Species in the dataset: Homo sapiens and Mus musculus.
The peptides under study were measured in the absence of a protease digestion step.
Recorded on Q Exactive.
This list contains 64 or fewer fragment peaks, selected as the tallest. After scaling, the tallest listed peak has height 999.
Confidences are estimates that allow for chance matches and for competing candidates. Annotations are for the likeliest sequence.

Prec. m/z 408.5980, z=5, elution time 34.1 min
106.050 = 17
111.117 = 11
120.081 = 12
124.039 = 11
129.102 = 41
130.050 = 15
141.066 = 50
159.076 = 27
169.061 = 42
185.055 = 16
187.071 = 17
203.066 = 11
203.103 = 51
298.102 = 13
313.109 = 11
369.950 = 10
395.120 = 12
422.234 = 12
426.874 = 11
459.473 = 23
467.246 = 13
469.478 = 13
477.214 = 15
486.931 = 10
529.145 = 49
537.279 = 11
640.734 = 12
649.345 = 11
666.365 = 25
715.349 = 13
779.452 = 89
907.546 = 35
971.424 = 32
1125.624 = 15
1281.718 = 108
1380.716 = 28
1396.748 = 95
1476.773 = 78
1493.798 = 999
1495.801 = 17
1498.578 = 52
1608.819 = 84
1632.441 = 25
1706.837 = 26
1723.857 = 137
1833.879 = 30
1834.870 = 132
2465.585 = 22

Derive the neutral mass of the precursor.
Evaluating 5 × (m/z − 1.00728) gives 2037.954 Da.

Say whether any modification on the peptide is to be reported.
No modifications to list.

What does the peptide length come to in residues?
17 residues in total.

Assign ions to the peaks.
666.365 [y5], 779.452 [y6], 907.546 [y7], 1125.624 [y9], 1281.718 [y10], 1396.748 [y11], 1493.798 [y12], 1608.819 [y13], 1723.857 [y14], 187.071 [b2], 649.345 [y5-NH3], 1476.773 [y12-NH3], 1706.837 [y14-NH3], 1834.870 [y15-H2O], 169.061 [b2-H2O], 298.102 [b3-H2O], 159.076 [a2], 715.349 [int PDRSMK], 120.081 [F immonium]

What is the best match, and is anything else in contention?
1. EGEDDPDRSMKLSFRTR (very high)

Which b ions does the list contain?
b2.